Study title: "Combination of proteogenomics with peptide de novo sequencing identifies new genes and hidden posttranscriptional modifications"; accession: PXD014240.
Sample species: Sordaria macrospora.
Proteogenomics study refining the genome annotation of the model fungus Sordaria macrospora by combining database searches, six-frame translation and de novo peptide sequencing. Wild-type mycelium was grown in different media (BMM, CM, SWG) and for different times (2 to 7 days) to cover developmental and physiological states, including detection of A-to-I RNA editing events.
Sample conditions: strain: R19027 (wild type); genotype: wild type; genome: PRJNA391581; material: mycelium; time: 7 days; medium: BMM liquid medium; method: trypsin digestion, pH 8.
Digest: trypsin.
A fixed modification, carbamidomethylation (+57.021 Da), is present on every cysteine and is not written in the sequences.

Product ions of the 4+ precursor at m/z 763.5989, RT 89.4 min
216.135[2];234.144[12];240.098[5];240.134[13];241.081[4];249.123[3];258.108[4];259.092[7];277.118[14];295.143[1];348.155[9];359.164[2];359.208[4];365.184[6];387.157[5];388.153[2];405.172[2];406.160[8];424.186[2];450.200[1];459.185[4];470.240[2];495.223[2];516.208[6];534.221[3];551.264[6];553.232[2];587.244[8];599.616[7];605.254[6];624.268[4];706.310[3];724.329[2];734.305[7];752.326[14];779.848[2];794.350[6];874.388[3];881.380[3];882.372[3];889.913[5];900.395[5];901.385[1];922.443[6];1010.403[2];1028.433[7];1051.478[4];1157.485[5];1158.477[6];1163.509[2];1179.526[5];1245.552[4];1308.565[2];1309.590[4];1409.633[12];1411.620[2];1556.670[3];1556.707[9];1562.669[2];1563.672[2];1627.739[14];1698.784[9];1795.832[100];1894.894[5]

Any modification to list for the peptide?
The answer is no.

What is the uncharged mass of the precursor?
Taking the proton mass 1.00728 off the m/z and then multiplying by 4 gives 3050.366 Da.

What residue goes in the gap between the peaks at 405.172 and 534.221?
Delta = 129.049; match: glutamate (E) (residue mass 129.043).

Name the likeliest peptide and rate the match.
EQFEAFFEEVPAAFTEQEKNEWMSK
Confidence in the match: very high, 99%
Not ruled out: -

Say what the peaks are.
y2-H2O	216.135
y2	234.144
b2-H2O	240.098
internal PAA	240.134
b2-NH3	241.081
internal FT	249.123
b2	258.108
internal EE	259.092
internal FE	277.118
internal FF	295.143
y3-NH3	348.155
y3	365.184
b3-NH3	388.153
b3	405.172
internal FEE	406.160
internal FFE	424.186
internal FEAF	495.223
b4-H2O	516.208
b4	534.221
y4	551.264
internal FFEE	553.232
b5-H2O	587.244
b5	605.254
a6	724.329
b6-H2O	734.305
b6	752.326
y6	794.350
b7-H2O	881.380
b7-NH3	882.372
y15-NH3++	889.913
y7	922.443
b8	1028.433
y8	1051.478
b9	1157.485
y11	1409.633
y12	1556.707
y13	1627.739
y14	1698.784
y15	1795.832
y16	1894.894

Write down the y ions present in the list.
y2, y3, y4, y6, y7, y8, y11, y12, y13, y14, y15 and y16.

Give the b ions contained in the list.
b2, b3, b4, b5, b6, b8 and b9.